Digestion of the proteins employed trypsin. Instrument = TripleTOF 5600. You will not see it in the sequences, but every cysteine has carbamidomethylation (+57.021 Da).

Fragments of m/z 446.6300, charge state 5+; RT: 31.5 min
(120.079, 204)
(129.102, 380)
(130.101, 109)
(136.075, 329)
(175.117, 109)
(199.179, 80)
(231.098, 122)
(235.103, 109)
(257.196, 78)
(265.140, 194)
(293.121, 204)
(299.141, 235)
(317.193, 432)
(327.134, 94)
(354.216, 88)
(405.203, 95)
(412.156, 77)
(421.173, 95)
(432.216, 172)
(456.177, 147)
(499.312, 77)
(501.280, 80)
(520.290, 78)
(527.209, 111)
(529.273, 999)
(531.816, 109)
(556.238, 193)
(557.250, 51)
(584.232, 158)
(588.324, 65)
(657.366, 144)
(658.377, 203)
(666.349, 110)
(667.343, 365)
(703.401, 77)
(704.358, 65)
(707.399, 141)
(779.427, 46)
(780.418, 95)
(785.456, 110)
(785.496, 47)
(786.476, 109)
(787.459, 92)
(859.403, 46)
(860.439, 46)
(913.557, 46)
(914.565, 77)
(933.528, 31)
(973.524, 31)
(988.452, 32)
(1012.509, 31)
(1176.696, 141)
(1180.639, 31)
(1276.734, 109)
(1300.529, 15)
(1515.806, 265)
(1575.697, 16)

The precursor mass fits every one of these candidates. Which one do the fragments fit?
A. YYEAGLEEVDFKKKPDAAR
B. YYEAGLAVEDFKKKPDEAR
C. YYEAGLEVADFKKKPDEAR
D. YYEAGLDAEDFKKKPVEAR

Candidate A. Matching the b and y ions to the spectrum gives 14 for A, 5 for B, 5 for C and 5 for D.

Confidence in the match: 99%
Fragment ions: 529.273 -> y5, 317.193 -> y3, 136.075 -> Imm-Y, 1515.806 -> y13-NH3, 299.141 -> a2, 120.079 -> Imm-F, 265.140 -> y5^2, 556.238 -> a5, 432.216 -> y4, 584.232 -> b5, 456.177 -> b3, 657.366 -> y6, 527.209 -> b4, 785.456 -> y7, 175.117 -> y1, 421.173 -> YEAG internal, 327.134 -> b2, 354.216 -> y9^3, 257.196 -> KK internal, 588.324 -> y10^2, 913.557 -> y8